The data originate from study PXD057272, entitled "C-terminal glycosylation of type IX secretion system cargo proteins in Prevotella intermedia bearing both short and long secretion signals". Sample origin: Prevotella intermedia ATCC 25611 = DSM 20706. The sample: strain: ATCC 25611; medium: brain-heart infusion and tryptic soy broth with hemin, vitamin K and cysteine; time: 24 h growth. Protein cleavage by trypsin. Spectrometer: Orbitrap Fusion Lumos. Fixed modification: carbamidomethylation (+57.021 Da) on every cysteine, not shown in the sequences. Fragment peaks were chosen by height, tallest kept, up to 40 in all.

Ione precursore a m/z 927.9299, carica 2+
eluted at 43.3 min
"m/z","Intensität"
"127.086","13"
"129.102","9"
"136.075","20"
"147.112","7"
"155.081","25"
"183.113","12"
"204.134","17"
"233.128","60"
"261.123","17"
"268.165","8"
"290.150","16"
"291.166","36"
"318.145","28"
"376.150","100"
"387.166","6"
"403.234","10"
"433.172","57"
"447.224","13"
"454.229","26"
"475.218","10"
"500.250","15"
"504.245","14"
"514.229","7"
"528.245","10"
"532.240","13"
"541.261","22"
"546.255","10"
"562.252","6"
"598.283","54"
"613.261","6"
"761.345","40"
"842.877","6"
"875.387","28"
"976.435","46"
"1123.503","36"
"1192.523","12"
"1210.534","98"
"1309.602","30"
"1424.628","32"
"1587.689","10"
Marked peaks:
147.112 y(1)
204.134 y(2)
291.166 y(3)
454.229 y(4)
541.261 y(5)
598.283 y(6)
761.345 y(7)
875.387 y(8)
976.435 y(9)
1123.503 y(10)
562.252 y(10)^2+
1210.534 y(11)
1309.602 y(12)
1424.628 y(13)
1587.689 y(14)
842.877 y(15)^2+
268.165 b(3)
546.255 b(5)
129.102 y(1)-H2O
1192.523 y(11)-H2O
528.245 b(5)-H2O
127.086 int(GP-CO)
155.081 int(GP)
233.128 int(PY-CO)
261.123 int(PY)
318.145 int(GPY)
376.150 int(PYD)
433.172 int(GPYD)
475.218 int(PYDV)
136.075 imm Y
Peptide call: IGPYDVSFTNYGSYSGK
Estimated confidence: 0.99
Could also be: none in contention
Mods: none; Formula: C85H119N19O28; Theoretical neutral mass: 1853.8472 Da; Precursor mass error: -1.0 ppm; Share of listed intensity explained: 89%; Cleavages seen: 15 of 16; Precursor neutral mass: 1853.845 Da